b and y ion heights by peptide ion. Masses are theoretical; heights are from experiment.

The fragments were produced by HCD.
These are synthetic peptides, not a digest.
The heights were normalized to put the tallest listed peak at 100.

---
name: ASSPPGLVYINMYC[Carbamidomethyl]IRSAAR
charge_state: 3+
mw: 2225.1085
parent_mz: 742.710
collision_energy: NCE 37
MZ: [159.076, 175.119, 246.156, 404.225, 564.276, 621.298, 677.840, 759.371, 808.905, 833.441, 865.447, 893.958, 942.485, 991.011, 1034.527, 1127.545]
rel_int: [3, 25, 3, 9, 4, 14, 19, 55, 44, 2, 15, 45, 100, 17, 5, 2]
assignment: ["b2", "y1", "y2", "y4", "y9^2+", "y10^2+", "y11^2+", "y12^2+", "y13^2+", "y7", "y14^2+", "y15^2+", "y16^2+", "y17^2+", "y18^2+", "y9"]

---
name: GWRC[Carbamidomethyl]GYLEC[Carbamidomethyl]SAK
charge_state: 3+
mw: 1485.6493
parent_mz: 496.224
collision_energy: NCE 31
MZ: [147.113, 218.150, 233.110, 244.108, 280.624, 305.182, 309.134, 354.173, 390.666, 400.209, 447.208, 465.213, 511.729, 544.231, 560.240, 594.255, 617.261, 622.282, 707.339, 715.321, 780.325, 870.403, 893.409, 927.424, 1022.451]
rel_int: [16, 14, 1, 8, 1, 22, 3, 9, 8, 9, 5, 51, 1, 1, 6, 100, 25, 36, 69, 2, 45, 4, 7, 1, 2]
assignment: ["y1", "y2", "y4^2+", "b2", "b4^2+", "y3", "b5^2+", "y6^2+", "b6^2+", "b3", "b7^2+", "y4", "b8^2+", "y9^2+", "b4", "y5", "b5", "y10^2+", "y6", "y11^2+", "b6", "y7", "b7", "y8", "b8"]

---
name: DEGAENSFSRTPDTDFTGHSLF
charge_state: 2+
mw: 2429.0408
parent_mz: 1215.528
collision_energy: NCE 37
MZ: [166.086, 245.077, 302.098, 373.135, 502.178, 503.261, 560.283, 661.330, 703.253, 1032.930, 1076.446, 1093.454, 1194.502, 1406.582, 1507.630, 1622.656]
rel_int: [6, 39, 100, 34, 14, 39, 14, 10, 8, 10, 19, 22, 17, 24, 8, 7]
assignment: ["y1", "b2", "b3", "b4", "b5", "y4", "y5", "y6", "b7", "b19^2+", "b20^2+", "b10", "b11", "b13", "b14", "b15"]

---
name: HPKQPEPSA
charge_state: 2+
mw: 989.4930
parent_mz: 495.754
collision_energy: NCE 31
MZ: [177.087, 235.119, 274.140, 359.188, 717.368, 853.441]
rel_int: [13, 13, 100, 21, 18, 25]
assignment: ["y2", "b2", "y3", "b6^2+", "b6", "y8"]

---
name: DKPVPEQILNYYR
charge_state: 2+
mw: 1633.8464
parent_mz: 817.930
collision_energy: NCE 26
MZ: [175.119, 244.129, 338.182, 341.182, 440.250, 501.246, 598.309, 615.289, 647.843, 666.346, 696.370, 728.373, 760.417, 794.404, 841.457, 907.488, 969.515, 1020.572, 1098.558, 1195.611, 1294.679, 1297.679, 1391.732]
rel_int: [3, 10, 2, 2, 25, 2, 49, 4, 2, 2, 44, 5, 19, 1, 5, 2, 6, 1, 3, 100, 4, 1, 27]
assignment: ["y1", "b2", "y2", "b3", "b4", "y3", "y9^2+", "y4", "y10^2+", "b6", "y11^2+", "y5", "y12^2+", "b7", "y6", "b8", "y7", "b9", "y8", "y9", "y10", "b11", "y11"]